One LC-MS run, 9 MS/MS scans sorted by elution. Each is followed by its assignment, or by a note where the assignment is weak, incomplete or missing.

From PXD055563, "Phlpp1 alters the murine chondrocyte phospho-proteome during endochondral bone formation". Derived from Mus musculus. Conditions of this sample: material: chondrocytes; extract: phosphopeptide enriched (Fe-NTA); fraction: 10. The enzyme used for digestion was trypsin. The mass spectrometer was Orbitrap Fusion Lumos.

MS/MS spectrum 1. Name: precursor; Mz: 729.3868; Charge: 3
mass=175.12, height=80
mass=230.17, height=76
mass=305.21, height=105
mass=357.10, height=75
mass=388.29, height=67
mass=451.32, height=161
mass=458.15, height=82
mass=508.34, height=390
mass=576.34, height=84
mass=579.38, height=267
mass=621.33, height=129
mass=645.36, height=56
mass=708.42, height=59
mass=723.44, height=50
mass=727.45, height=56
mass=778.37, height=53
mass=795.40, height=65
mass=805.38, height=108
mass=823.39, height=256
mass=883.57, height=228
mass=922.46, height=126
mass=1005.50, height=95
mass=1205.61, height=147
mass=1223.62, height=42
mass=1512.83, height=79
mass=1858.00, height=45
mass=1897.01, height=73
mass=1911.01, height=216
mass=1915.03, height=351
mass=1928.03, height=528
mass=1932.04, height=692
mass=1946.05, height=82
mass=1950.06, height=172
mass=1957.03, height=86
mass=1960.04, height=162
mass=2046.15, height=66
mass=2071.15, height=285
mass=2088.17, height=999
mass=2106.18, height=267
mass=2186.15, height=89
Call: [+304.2071]-RDS[+79.9663]LTGSSDLYK[+304.2071]R
Reliability: 0.35
Not ruled out: [+304.2071]-RDSLTGS[+79.9663]SDLYK[+304.2071]R (confidence 0.25); [+304.2071]-RDSLTGSS[+79.9663]DLYK[+304.2071]R (confidence 0.15); [+304.2071]-RDSLT[+79.9663]GSSDLYK[+304.2071]R (confidence 0.15)
The site of the modification is ambiguous.
Peak annotations for the first candidate: y1 = 175.12; whole tag = 305.21; b2 = 576.34; b3-H3PO4 = 645.36; y4 = 883.57; b9-H3PO4 = 1205.61; y11-H3PO4 = 1512.83; precursor = 2186.15

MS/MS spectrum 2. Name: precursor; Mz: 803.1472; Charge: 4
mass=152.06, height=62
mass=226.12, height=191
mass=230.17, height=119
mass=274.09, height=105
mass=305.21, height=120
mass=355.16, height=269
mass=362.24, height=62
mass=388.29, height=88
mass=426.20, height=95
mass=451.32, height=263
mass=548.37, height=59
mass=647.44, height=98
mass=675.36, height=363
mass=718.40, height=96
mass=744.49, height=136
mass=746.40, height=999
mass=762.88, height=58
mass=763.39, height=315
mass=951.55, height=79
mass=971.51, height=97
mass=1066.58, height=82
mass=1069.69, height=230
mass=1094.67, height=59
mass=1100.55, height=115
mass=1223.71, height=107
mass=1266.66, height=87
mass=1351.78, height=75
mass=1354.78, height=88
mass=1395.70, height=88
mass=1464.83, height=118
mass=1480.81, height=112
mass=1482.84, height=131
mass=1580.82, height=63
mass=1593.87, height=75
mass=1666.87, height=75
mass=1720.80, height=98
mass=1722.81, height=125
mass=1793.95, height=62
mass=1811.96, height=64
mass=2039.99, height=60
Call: [+304.2071]-GPSEAPQEAEAEEGATS[+79.9663]DGEK[+304.2071]K[+304.2071]
Reliability: 0.55
Not ruled out: [+304.2071]-GPSEAPQEAEAEEGAT[+79.9663]SDGEK[+304.2071]K[+304.2071] (confidence 0.35)
The site of the modification is ambiguous.
Peak annotations for the first candidate: PQ internal = 226.12; whole tag = 305.21; PQE internal = 355.16; b1 = 362.24; EAPQ internal = 426.20; y1 = 451.32; b4 = 675.36; a5 = 718.40; b5 = 746.40; b7 = 971.51; y4 = 1069.69; b8 = 1100.55; y7-H3PO4 = 1354.78; y9-H3PO4 = 1482.84; y9 = 1580.82; y12-H3PO4 = 1811.96

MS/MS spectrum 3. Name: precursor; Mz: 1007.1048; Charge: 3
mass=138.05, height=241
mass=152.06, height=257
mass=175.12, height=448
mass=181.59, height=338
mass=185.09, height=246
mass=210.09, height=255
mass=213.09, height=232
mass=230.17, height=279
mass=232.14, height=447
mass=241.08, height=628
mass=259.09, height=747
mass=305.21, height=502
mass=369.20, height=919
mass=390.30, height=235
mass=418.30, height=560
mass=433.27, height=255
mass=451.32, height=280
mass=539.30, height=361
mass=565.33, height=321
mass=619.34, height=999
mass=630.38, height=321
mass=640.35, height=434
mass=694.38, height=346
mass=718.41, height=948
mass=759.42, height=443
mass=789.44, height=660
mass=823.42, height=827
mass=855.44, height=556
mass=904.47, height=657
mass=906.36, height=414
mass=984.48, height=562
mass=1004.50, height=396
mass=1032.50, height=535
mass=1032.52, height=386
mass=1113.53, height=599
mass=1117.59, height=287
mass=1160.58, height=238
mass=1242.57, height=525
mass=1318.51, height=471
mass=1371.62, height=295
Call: [+304.2071]-IM[+15.9949]EETS[+79.9663]GIEEEEEEENTTAVHGR
Reliability: 0.65
Not ruled out: [+304.2071]-IM[+15.9949]EET[+79.9663]SGIEEEEEEENTTAVHGR (confidence 0.35)
The site of the modification is ambiguous.
Peak annotations for the first candidate: y1 = 175.12; y2 = 232.14; EE-H2O internal = 241.08; EE internal = 259.09; whole tag = 305.21; y3 = 369.20; a1 = 390.30; b1 = 418.30; y5 = 539.30; b2 = 565.33; b3-CH4SO = 630.38; y6 = 640.35; b3 = 694.38; b4-CH4SO = 759.42; b4 = 823.42; y8 = 855.44; y9 = 984.48; y10 = 1113.53; y11 = 1242.57; y12 = 1371.62

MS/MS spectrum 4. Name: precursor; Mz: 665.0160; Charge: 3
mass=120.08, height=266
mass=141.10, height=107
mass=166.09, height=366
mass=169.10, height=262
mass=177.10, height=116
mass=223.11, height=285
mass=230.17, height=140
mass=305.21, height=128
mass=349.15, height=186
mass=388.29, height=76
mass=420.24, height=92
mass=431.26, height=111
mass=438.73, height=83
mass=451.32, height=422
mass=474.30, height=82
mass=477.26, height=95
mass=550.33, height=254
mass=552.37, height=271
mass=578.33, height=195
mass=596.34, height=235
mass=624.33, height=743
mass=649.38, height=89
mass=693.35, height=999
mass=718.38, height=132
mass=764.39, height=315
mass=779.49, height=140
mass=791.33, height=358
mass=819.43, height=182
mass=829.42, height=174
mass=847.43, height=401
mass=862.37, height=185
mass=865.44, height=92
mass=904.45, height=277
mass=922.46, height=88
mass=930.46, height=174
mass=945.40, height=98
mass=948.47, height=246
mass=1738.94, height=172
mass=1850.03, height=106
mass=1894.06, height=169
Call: [+304.2071]-DGFPSGT[+79.9663]PALNTK[+304.2071]
Reliability: 0.55
Not ruled out: [+304.2071]-DGFPS[+79.9663]GTPALNTK[+304.2071] (confidence 0.40)
The site of the modification is ambiguous.
Peak annotations for the first candidate: Imm-F = 120.08; whole tag = 305.21; b1 = 420.24; y1 = 451.32; y6²⁺ = 474.30; b2 = 477.26; y2 = 552.37; a3 = 596.34; b3 = 624.33; y3-NH3 = 649.38; y4 = 779.49; b6-H2O = 847.43; b6 = 865.44; b7-H3PO4 = 948.47

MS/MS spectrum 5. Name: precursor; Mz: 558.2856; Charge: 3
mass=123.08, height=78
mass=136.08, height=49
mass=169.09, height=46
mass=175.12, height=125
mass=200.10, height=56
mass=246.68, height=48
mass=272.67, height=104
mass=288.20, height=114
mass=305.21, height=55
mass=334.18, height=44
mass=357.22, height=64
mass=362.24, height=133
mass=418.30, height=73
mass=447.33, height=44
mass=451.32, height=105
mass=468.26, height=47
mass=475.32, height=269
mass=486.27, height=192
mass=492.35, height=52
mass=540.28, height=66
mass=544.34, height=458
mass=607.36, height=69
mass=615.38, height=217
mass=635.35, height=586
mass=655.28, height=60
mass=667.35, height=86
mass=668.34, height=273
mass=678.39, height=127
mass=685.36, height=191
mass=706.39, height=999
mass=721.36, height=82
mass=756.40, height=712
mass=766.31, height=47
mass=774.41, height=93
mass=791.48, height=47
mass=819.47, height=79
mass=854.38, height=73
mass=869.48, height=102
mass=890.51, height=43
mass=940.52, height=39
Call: [+304.2071]-GLC[+57.0215]AIAQAES[+79.9663]LR
Reliability: 0.99
Backbone bonds with an ion: 9 of 11
Residues the ladder does not order: A8-S10
Peak annotations: y1 = 175.12; AQ internal = 200.10; y2 = 288.20; whole tag = 305.21; y3-H3PO4 = 357.22; b1 = 362.24; a2 = 447.33; b2 = 475.32; y4-H3PO4 = 486.27; a3 = 607.36; b3 = 635.35; y5 = 655.28; a4 = 678.39; y6-H3PO4 = 685.36; b4 = 706.39; y7-H3PO4 = 756.40; y6-NH3 = 766.31; a5 = 791.48; b5 = 819.47; y7 = 854.38; y8-H3PO4 = 869.48; b6 = 890.51; y9-H3PO4 = 940.52

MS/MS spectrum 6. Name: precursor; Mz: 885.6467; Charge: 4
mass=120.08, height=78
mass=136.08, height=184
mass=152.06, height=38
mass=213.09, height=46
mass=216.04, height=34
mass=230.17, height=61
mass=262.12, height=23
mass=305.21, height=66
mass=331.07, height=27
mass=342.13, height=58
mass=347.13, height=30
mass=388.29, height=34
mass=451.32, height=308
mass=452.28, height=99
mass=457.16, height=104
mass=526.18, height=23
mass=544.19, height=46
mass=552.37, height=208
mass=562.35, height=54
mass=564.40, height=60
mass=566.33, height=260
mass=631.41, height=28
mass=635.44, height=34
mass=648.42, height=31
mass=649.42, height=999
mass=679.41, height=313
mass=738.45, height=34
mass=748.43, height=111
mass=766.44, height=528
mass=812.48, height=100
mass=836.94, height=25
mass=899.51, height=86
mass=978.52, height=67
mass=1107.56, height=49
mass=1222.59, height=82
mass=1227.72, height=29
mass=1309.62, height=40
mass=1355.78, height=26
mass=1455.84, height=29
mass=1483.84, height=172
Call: [+304.2071]-FNISPDEDSSS[+79.9663]YSSNSDFNYSYPTK[+304.2071]
Reliability: 0.20
Not ruled out: [+304.2071]-FNISPDEDSS[+79.9663]SYSSNSDFNYSYPTK[+304.2071] (confidence 0.20); [+304.2071]-FNISPDEDSSSYSSNS[+79.9663]DFNYSYPTK[+304.2071] (confidence 0.15); [+304.2071]-FNISPDEDSSSYS[+79.9663]SNSDFNYSYPTK[+304.2071] (confidence 0.15)
The site of the modification is ambiguous.
Peak annotations for the first candidate: Imm-F = 120.08; Imm-Y = 136.08; PD internal = 213.09; FN internal = 262.12; whole tag = 305.21; S[+79.9663]Y internal = 331.07; PDE internal = 342.13; y1 = 451.32; b1 = 452.28; PDED internal = 457.16; PDEDS internal = 544.19; y2 = 552.37; b2 = 566.33; y3-H2O = 631.41; y3 = 649.42; b3 = 679.41; a4 = 738.45; b4-H2O = 748.43; b4 = 766.44; y4 = 812.48; y5 = 899.51; b6 = 978.52; b7 = 1107.56; b8 = 1222.59; b9 = 1309.62

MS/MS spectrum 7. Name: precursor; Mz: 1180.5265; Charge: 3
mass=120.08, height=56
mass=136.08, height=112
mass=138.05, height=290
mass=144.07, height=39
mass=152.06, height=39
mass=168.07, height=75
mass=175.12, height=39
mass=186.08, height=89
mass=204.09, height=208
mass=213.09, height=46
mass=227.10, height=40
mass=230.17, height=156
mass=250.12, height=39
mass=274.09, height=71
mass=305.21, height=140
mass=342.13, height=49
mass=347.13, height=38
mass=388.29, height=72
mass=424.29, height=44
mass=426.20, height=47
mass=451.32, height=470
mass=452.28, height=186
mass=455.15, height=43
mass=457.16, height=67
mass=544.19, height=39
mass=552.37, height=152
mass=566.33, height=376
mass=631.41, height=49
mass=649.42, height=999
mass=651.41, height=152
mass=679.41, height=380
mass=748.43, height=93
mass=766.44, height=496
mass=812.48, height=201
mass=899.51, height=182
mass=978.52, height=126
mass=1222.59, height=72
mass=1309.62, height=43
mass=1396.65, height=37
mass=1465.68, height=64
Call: [+304.2071]-FNISPDEDSSS[+79.9663]YSSNSDFNYSYPTK[+304.2071]
Reliability: 0.25
Not ruled out: [+304.2071]-FNISPDEDSSSYSSNS[+79.9663]DFNYSYPTK[+304.2071] (confidence 0.20); [+304.2071]-FNISPDEDSSSYS[+79.9663]SNSDFNYSYPTK[+304.2071] (confidence 0.20); [+304.2071]-FNISPDEDSSSYSS[+79.9663]NSDFNYSYPTK[+304.2071] (confidence 0.15)
The site of the modification is ambiguous.
Peak annotations for the first candidate: Imm-F = 120.08; Imm-Y = 136.08; PD internal = 213.09; whole tag = 305.21; PDE internal = 342.13; a1 = 424.29; y1 = 451.32; b1 = 452.28; PDED internal = 457.16; PDEDS internal = 544.19; y2 = 552.37; b2 = 566.33; y3-H2O = 631.41; y3 = 649.42; a3 = 651.41; b3 = 679.41; b4-H2O = 748.43; b4 = 766.44; y4 = 812.48; y5 = 899.51; b6 = 978.52; b8 = 1222.59; b9 = 1309.62; b10 = 1396.65; b11-H3PO4 = 1465.68

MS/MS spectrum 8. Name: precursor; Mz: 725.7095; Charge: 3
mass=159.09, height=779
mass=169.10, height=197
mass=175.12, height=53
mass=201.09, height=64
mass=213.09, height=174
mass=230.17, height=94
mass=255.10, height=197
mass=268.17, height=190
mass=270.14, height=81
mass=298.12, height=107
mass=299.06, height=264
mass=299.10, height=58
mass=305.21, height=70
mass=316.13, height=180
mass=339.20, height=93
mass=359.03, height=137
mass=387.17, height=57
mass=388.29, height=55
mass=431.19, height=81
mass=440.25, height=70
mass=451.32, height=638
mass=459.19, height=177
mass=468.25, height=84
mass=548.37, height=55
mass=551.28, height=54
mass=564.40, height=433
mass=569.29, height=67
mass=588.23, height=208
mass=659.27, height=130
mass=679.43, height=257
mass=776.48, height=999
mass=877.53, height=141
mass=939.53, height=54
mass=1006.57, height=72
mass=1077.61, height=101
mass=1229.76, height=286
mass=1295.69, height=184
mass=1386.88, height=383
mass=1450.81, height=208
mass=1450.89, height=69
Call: [+42.0106]-TEWEAATPAVAETPDIK[+304.2071]
Reliability: 0.99
Backbone bonds with an ion: 10 of 16
Residues the ladder does not order: T1-W3, A6-V10
Peak annotations: Imm-W = 159.09; PA internal = 169.10; EA internal = 201.09; PD internal = 213.09; b2-H2O = 255.10; PAV internal = 268.17; ATP internal = 270.14; EW-H2O internal = 298.12; whole tag = 305.21; EW internal = 316.13; PAVA internal = 339.20; WEA internal = 387.17; a3 = 431.19; y1 = 451.32; b3 = 459.19; PAVAE internal = 468.25; y2 = 564.40; PAVAET internal = 569.29; b4 = 588.23; b5 = 659.27; y3 = 679.43; y4 = 776.48; y5 = 877.53; y6 = 1006.57; y7 = 1077.61

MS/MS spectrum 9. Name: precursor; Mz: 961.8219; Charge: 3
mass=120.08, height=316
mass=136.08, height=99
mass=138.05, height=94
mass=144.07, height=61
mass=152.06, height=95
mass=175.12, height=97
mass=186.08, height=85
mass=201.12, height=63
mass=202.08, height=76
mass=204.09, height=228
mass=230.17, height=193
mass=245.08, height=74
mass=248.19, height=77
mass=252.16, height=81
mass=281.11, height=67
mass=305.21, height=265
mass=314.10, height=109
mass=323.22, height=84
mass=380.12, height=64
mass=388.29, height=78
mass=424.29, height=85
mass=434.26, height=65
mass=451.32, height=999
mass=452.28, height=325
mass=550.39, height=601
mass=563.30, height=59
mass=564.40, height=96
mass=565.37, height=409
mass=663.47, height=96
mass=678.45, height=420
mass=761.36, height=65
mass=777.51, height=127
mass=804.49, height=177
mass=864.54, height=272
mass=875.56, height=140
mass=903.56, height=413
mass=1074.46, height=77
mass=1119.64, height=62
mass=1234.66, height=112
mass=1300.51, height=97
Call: [+304.2071]-FIIGS[+79.9663]VSEDNSEDEISNLVK[+304.2071]
Reliability: 0.90
Not ruled out: [+304.2071]-FIIGSVS[+79.9663]EDNSEDEISNLVK[+304.2071] (confidence 0.05)
The site of the modification is ambiguous.
Backbone bonds with an ion: 8 of 19
Residues the ladder does not order: G4-I15
Peak annotations for the first candidate: Imm-F = 120.08; IS internal = 201.12; NS internal = 202.08; ED internal = 245.08; whole tag = 305.21; a1 = 424.29; y1 = 451.32; b1 = 452.28; y2 = 550.39; b2 = 565.37; y3 = 663.47; b3 = 678.45; y4 = 777.51; b5-H3PO4 = 804.49; y5 = 864.54; b6-H3PO4 = 903.56; b8-H3PO4 = 1119.64; b9-H3PO4 = 1234.66